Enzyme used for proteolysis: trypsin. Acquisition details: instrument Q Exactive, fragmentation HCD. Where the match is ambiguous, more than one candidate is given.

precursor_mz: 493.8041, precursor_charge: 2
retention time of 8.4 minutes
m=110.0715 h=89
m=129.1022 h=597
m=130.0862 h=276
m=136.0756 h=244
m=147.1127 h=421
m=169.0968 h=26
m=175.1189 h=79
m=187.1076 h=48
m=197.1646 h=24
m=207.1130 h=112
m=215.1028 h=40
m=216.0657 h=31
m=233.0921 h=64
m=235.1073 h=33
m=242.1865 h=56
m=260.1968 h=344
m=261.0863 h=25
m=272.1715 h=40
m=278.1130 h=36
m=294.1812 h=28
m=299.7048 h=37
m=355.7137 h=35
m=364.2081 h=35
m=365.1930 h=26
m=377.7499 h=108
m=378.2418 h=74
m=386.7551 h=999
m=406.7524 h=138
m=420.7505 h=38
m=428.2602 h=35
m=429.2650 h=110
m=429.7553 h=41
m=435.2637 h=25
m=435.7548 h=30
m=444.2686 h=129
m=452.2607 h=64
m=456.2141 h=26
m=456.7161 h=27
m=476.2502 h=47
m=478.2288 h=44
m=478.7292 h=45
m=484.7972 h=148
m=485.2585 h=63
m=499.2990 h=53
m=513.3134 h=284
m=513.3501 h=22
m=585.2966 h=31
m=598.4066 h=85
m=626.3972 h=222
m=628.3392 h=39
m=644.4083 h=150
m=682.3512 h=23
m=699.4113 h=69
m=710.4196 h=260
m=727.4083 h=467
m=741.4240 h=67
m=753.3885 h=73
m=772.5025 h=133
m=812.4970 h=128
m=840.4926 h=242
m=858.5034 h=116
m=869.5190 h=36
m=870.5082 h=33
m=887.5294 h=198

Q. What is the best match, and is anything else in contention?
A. VDKRVELK - secure, 99%

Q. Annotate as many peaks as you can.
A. y1-H2O (129.1022) | y1-NH3 (130.0862) | y1 (147.1127) | a2 (187.1076) | b2 (215.1028) | y2-H2O (242.1865) | y2 (260.1968) | b6^2 (364.2081) | y6-H2O^2 (377.7499) | y6-NH3^2 (378.2418) | y6^2 (386.7551) | b7^2 (420.7505) | y7-H2O^2 (435.2637) | y7-NH3^2 (435.7548) | y7^2 (444.2686) | precursor-H2O^2 (484.7972) | b4 (499.2990) | internal KRVE (513.3134) | y5-H2O (626.3972) | y5 (644.4083) | a6 (699.4113) | b6 (727.4083) | y6 (772.5025) | a7 (812.4970) | b7 (840.4926) | y7-H2O (869.5190) | y7-NH3 (870.5082) | y7 (887.5294)

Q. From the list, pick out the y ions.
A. y1, y2, y5, y6 and y7.